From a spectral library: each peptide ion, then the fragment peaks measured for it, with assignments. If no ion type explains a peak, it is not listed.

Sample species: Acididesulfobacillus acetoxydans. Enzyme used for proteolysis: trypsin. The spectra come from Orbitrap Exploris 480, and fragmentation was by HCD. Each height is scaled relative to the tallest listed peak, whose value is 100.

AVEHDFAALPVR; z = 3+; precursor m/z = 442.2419
371.242=100 = y3;
175.120=41 = y1;
770.348=40 = b7;
841.388=29 = b8;
555.364=24 = y5;
186.125=21 = y3^2+;
484.326=21 = y4;
110.072=19 = imm. H;
699.314=17 = b6;
552.244=12 = b5;
120.081=12 = imm. F;
143.118=11 = a2;
354.217=9 = y3-NH3;
274.190=9 = y2;
102.056=6 = imm. E;
888.501=5 = y8;
242.668=5 = y4^2+
Certainty: 0.99